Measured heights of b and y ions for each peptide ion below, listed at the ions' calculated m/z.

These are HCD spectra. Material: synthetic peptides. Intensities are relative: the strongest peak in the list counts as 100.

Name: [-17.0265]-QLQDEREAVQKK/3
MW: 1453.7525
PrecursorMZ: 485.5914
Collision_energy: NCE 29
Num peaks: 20
147.113 11 y1
225.123 20 b2
251.671 2 y4++
275.208 8 y2
287.190 5 y5++
353.182 23 b3
403.266 8 y3
429.761 14 y7++
441.701 1 b7++
468.209 5 b4
494.283 36 y8++
502.335 11 y4
551.796 100 y9++
573.372 4 y5
615.826 39 y10++
702.414 2 y6
753.353 2 b6
882.395 5 b7
953.432 5 b8
1052.501 1 b9

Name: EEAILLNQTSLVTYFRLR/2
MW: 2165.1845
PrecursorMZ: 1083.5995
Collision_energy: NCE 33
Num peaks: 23
175.119 56 y1
259.092 23 b2
288.203 17 y2
330.130 100 b3
443.214 70 b4
556.298 30 b5
669.382 10 b6
692.391 11 y11++
749.412 22 y12++
805.954 17 y13++
855.484 17 y6
862.496 22 y14++
919.038 20 y15++
954.552 73 y7
1019.078 31 y17++
1067.636 7 y8
1154.668 17 y9
1255.716 17 y10
1383.774 14 y11
1497.817 26 y12
1610.901 16 y13
1723.985 13 y14
1992.080 9 b17

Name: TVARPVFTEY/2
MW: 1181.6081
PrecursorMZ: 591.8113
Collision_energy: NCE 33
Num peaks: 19
182.081 97 y1
201.123 34 b2
272.160 3 b3
311.124 6 y2
312.695 3 b6++
386.229 4 b7++
412.171 4 y3
428.262 33 b4
436.753 9 b8++
501.274 2 b9++
525.314 2 b5
559.240 2 y4
624.383 52 b6
771.451 81 b7
872.499 69 b8
911.462 6 y7
982.499 71 y8
1001.541 100 b9
1081.568 2 y9

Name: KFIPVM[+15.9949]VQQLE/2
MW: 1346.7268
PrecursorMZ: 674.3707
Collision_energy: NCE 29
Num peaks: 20
148.060 28 y1
261.145 34 y2
276.171 6 b2
366.709 8 b6++
389.203 6 y3
389.255 100 b3
416.243 4 b7++
480.273 7 b8++
486.307 1 b4
517.262 4 y4
544.302 30 b9++
585.376 10 b5
600.844 10 b10++
732.411 11 b6
763.365 2 y6
831.480 12 b7
959.487 34 y8
1072.571 2 y9
1087.597 28 b9
1200.681 4 b10

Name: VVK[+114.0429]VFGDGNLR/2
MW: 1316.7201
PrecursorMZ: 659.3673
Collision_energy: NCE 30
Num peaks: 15
175.119 4 y1
199.144 8 b2
288.203 1 y2
441.282 28 b3
459.267 18 y4
540.350 9 b4
560.299 40 y9++
574.294 6 y5
609.833 11 y10++
631.316 35 y6
687.419 4 b5
778.384 100 y7
877.453 81 y8
1119.591 29 y9
1218.659 1 y10

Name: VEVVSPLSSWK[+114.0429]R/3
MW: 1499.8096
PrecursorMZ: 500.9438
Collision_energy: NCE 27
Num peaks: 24
175.119 10 y1
229.118 94 b2
302.172 5 y3++
328.187 20 b3
345.688 9 y4++
389.204 9 y5++
417.257 15 y2
427.255 6 b4
445.746 3 y6++
494.272 98 y7++
514.287 20 b5
537.788 78 y8++
587.322 12 y9++
603.336 24 y3
611.340 15 b6
636.857 28 y10++
690.368 42 y4
701.378 12 y11++
724.424 3 b7
777.400 100 y5
890.484 14 y6
987.537 42 y7
1074.569 31 y8
1173.637 3 y9

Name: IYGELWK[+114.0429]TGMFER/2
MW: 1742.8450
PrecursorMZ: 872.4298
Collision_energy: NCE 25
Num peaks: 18
175.119 23 y1
277.155 22 b2
451.230 20 y3
463.219 38 b4
576.303 23 b5
584.782 25 y8++
639.292 57 y5
641.324 15 y9++
734.356 45 y11++
740.340 77 y6
762.382 15 b6
815.888 70 y12++
982.477 80 y7
1004.520 34 b7
1105.568 13 b8
1168.557 100 y8
1281.641 48 y9
1467.705 39 y11

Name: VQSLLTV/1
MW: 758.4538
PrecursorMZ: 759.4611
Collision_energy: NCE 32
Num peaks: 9
219.134 22 y2
228.134 100 b2
315.166 93 b3
332.218 7 y3
428.250 37 b4
532.334 2 y5
541.334 14 b5
642.382 9 b6
660.393 2 y6

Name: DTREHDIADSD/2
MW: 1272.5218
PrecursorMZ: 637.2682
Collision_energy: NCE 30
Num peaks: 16
221.077 28 y2
320.146 6 b5++
336.104 6 y3
377.659 72 b6++
407.141 7 y4
434.201 42 b7++
469.720 37 b8++
520.225 4 y5
527.233 100 b9++
570.749 30 b10++
579.755 11 y10++
639.284 12 b5
754.311 41 b6
867.396 24 b7
938.433 16 b8
1053.460 10 b9

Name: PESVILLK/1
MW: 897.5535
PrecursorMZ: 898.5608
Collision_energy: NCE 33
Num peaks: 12
147.113 10 y1
227.103 35 b2
260.197 13 y2
314.135 54 b3
373.281 28 y3
413.203 100 b4
486.365 28 y4
526.287 91 b5
585.433 4 y5
639.371 68 b6
672.465 13 y6
752.455 11 b7

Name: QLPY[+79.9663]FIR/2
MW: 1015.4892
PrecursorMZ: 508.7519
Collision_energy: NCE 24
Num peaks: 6
175.119 1 y1
242.150 7 b2
388.181 100 y5++
444.723 1 y6++
678.301 1 y4
775.354 39 y5

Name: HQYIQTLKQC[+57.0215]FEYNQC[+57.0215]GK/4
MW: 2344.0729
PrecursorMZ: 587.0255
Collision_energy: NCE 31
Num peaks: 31
147.113 10 y1
204.134 21 y2
266.125 48 b2
271.640 5 b4++
303.637 2 y5++
335.669 8 b5++
364.165 55 y3
380.877 1 b9+++
385.169 10 y6++
386.193 5 b6++
429.188 67 b3
434.220 2 b10+++
492.223 29 y4
542.272 74 b4
570.812 17 b9++
606.266 83 y5
650.827 42 b10++
661.312 19 b15+++
670.331 31 b5
724.361 10 b11++
731.316 10 y11++
769.330 100 y6
787.858 8 y12++
788.882 16 b12++
838.382 12 y13++
870.414 2 b13++
884.462 31 b7
898.372 31 y7
1012.557 5 b8
1045.441 2 y8
1205.471 2 y9

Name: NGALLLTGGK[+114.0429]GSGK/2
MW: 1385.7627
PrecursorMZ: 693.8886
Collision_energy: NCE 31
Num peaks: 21
147.113 2 y1
172.072 16 b2
204.134 6 y2
243.109 72 b3
291.166 3 y3
348.188 9 y4
356.193 46 b4
469.277 28 b5
572.838 5 y11++
582.361 7 b6
590.326 3 y5
608.356 3 y12++
636.867 6 y13++
647.347 12 y6
683.409 4 b7
704.369 48 y7
805.416 100 y8
918.500 94 y9
1031.584 69 y10
1039.589 3 b10
1144.668 28 y11

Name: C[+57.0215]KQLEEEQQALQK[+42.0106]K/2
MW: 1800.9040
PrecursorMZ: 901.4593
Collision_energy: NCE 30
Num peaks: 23
147.113 11 y1
289.133 96 b2
317.218 100 y2
417.191 97 b3
445.277 49 y3
530.276 36 b4
558.361 46 y4
629.398 55 y5
659.318 28 b5
757.457 10 y6
788.361 25 b6
821.444 29 y13++
885.515 16 y7
917.403 15 b7
1014.558 39 y8
1045.462 10 b8
1143.600 67 y9
1244.558 24 b10
1272.643 80 y10
1357.642 35 b11
1385.727 78 y11
1485.700 14 b12
1513.786 57 y12